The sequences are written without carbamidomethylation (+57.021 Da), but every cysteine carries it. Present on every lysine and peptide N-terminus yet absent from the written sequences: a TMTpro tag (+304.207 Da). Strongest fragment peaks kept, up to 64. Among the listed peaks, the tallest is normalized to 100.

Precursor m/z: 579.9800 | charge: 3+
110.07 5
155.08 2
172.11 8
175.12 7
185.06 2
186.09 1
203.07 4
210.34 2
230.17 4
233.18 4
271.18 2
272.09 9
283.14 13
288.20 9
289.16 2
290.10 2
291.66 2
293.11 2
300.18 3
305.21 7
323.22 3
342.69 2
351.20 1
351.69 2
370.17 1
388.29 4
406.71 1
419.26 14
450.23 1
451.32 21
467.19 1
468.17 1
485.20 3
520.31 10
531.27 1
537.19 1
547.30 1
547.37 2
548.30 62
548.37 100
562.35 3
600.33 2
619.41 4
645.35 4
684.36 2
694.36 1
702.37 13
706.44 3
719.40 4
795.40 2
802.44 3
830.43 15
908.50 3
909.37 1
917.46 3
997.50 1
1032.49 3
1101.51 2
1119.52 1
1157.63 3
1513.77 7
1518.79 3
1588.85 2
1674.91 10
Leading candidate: NEPGQSDSAPK, almost certain, 99%
Chemical formula: C61[13C]14H122N16[15N]4O26
Calculated monoisotopic mass: 1736.9190 Da
Precursor error: -0.5 ppm
Share of listed intensity explained: 74%
Organism: Python bivittatus
Observed mass: 1736.918 Da
Ions assigned:
int PG	155.08
int SD-H2O	185.06
int GQ	186.09
int SD	203.07
int SDS-H2O	272.09
int PGQ	283.14
int SDS	290.10
tag ion	305.21
int PGQS	370.17
b(1)	419.26
y(1)	451.32
int PGQSD	485.20
a(2)	520.31
b(2)-NH3	531.27
y(8)++	547.30
b(2)	548.30
y(2)	548.37
y(3)	619.41
b(3)	645.35
b(4)-H2O	684.36
b(4)	702.37
y(4)	706.44
a(5)	802.44
b(5)	830.43
y(6)	908.50
b(6)	917.46
b(7)	1032.49
b(8)-H2O	1101.51
b(8)	1119.52

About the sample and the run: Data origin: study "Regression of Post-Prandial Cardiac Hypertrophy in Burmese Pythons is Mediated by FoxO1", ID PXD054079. The biological source of the sample is Python bivittatus. Sample details: material: heart ventricle tissue; mixed: pooled feeding timepoints (TMT multiplex). The proteins underwent trypsin digestion. The peptides were measured on Q Exactive HF-X. These are deconvoluted peaks, so an ion of higher charge, the precursor included, can appear at its 1+ m/z.